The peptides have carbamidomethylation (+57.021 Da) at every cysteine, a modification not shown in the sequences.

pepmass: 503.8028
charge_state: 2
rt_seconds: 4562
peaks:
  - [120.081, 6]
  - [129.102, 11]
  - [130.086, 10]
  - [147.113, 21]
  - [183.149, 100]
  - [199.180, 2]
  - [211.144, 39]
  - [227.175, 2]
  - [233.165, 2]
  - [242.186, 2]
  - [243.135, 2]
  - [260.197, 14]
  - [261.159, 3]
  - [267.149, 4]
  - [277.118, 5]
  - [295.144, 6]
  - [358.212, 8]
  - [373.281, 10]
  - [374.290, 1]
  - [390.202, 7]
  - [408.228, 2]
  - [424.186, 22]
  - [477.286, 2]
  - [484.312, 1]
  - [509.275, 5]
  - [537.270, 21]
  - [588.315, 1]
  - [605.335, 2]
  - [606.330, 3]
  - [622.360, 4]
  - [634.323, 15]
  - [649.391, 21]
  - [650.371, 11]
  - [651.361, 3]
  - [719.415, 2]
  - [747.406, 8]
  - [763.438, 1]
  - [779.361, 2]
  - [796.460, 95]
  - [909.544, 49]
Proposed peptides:
1. PLFFEILK 99%
Mods: none
Elemental formula: C52H79N9O11
Measured neutral mass: 1005.591 Da
Cleavage: one end was not made by the enzyme
Peak assignments:
* 147.113 = y1+
* 260.197 = y2+
* 373.281 = y3+
* 649.391 = y5+
* 796.460 = y6+
* 909.544 = y7+
* 211.144 = b2+
* 358.212 = b3+
* 634.323 = b5+
* 747.406 = b6+
* 129.102 = y1-H2O+
* 130.086 = y1-NH3+
* 242.186 = y2-H2O+
* 484.312 = y4-H2O+
* 183.149 = a2+
* 606.330 = a5+
* 719.415 = a6+
* 199.180 = IL-CO internal
* 227.175 = IL internal
* 233.165 = LF-CO internal
* 243.135 = EI internal
* 261.159 = LF internal
* 267.149 = FF-CO internal
* 277.118 = FE internal
* 295.144 = FF internal
* 390.202 = FEI internal
* 408.228 = LFF internal
* 424.186 = FFE internal
* 537.270 = LFFE internal
* 120.081 = imm. F

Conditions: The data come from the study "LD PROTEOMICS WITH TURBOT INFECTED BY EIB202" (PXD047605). Sample organism: Scophthalmus maximus. Recorded for this sample: material: liver lipid droplets; time: 48 hours post-injection; treatment: PBS injection (control). Proteolysis was carried out with trypsin. These are HCD spectra acquired on Q Exactive HF.